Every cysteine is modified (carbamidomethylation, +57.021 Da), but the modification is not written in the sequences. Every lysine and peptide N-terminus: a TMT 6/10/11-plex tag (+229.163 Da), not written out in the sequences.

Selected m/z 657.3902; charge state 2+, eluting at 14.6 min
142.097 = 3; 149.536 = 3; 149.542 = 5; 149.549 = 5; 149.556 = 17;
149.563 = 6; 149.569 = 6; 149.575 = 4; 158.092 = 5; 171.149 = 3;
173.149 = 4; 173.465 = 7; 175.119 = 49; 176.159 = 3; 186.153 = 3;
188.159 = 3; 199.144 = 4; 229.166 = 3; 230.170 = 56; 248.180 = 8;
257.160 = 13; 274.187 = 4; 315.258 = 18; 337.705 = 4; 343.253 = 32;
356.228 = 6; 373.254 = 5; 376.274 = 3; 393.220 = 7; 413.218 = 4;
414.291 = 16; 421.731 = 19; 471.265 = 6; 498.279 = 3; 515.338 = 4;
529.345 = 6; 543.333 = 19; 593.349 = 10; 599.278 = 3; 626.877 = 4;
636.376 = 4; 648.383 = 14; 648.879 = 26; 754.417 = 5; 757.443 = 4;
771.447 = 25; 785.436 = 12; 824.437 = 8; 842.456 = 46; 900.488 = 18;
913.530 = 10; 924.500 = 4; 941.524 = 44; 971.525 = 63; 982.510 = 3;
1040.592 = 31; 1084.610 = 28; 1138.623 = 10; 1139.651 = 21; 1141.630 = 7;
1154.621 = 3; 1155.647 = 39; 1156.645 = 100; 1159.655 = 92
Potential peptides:
1. LAENQGVVVR (confidence 0.99)
PTMs: only the fixed ones | Chemical formula: C54[13C]4H101N16[15N]O17 | Share of listed intensity explained: 56% | Cleavages seen: 8 of 9 | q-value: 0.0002 | Protein's organism: Chaetomium thermophilum | Precursor neutral mass: 1312.766 Da | Stretches of unproven order: N4-Q5
Peak labels:
142.097 = 3 (unassigned); 149.536 = 3 (unassigned); 149.542 = 5 (unassigned); 149.549 = 5 (unassigned); 149.556 = 17 (unassigned);
149.563 = 6 (unassigned); 149.569 = 6 (unassigned); 149.575 = 4 (unassigned); 158.092 = 5 (y1-NH3+); 171.149 = 3 (internal VV-CO);
173.149 = 4 (unassigned); 173.465 = 7 (unassigned); 175.119 = 49 (y1+); 176.159 = 3 (unassigned); 186.153 = 3 (unassigned);
188.159 = 3 (unassigned); 199.144 = 4 (internal VV); 229.166 = 3 (unassigned); 230.170 = 56 (whole tag); 248.180 = 8 (unassigned);
257.160 = 13 (y2-NH3+); 274.187 = 4 (y2+); 315.258 = 18 (a1+); 337.705 = 4 (unassigned); 343.253 = 32 (b1+);
356.228 = 6 (y3-NH3+); 373.254 = 5 (y3+); 376.274 = 3 (unassigned); 393.220 = 7 (unassigned); 413.218 = 4 (unassigned);
414.291 = 16 (b2+); 421.731 = 19 (unassigned); 471.265 = 6 (unassigned); 498.279 = 3 (unassigned); 515.338 = 4 (a3+);
529.345 = 6 (y5+); 543.333 = 19 (b3+); 593.349 = 10 (unassigned); 599.278 = 3 (unassigned); 626.877 = 4 (unassigned);
636.376 = 4 (unassigned); 648.383 = 14 (precursor-H2O++); 648.879 = 26 (precursor-NH3++); 754.417 = 5 (y7-NH3+); 757.443 = 4 (a5+);
771.447 = 25 (y7+); 785.436 = 12 (b5+); 824.437 = 8 (unassigned); 842.456 = 46 (b6+); 900.488 = 18 (y8+);
913.530 = 10 (a7+); 924.500 = 4 (b7-NH3+); 941.524 = 44 (b7+); 971.525 = 63 (y9+); 982.510 = 3 (unassigned);
1040.592 = 31 (b8+); 1084.610 = 28 (unassigned); 1138.623 = 10 (unassigned); 1139.651 = 21 (b9+); 1141.630 = 7 (unassigned);
1154.621 = 3 (unassigned); 1155.647 = 39 (unassigned); 1156.645 = 100 (unassigned); 1159.655 = 92 (unassigned)

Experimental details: The biological material was derived from Thermochaetoides thermophila. Recorded for this sample: strain: CGMCC 3.17990; material: mycelium; medium: CCM medium; time: 3 days growth; temperature: 30, 50 and 55 °C mixed in one TMT set; fraction: 3. Protease used: trypsin. Fragmentation was carried out by HCD, with Q Exactive Plus as the instrument.